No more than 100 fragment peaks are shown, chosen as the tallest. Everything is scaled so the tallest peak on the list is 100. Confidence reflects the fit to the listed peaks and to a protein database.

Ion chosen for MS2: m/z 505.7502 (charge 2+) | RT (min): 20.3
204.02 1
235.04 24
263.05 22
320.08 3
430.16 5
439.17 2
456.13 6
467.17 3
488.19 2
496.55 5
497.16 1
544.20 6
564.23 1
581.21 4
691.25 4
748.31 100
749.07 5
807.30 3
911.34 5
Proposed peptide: VYGFNPEGK (almost certain, 99%)
Calculated mass: 1009.4869 Da | Precursor error: -1.0 ppm | Share of listed intensity explained: 96% | Cleavages seen: 6 of 8 | Protein: Apolipoprotein B-100 (APOB, P04114) | Position in protein: 102-110 | Protein's organism: Homo sapiens | Termini: one end was not made by the enzyme
Ion assignments:
204.02 y2
235.04 a2
263.05 b2
320.08 b3
430.16 y4
439.17 a4
456.13 y8++
467.17 b4
496.55 prec-H2O++
544.20 y5
564.23 b5-NH3
581.21 b5
691.25 y6
748.31 y7
807.30 b7
911.34 y8

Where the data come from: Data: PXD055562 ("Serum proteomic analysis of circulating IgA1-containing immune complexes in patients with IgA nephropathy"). Source species: Homo sapiens. Protease for the digest: trypsin. Which instrument? LTQ Orbitrap Velos. Expect fragment mass errors of up to 0.5 m/z.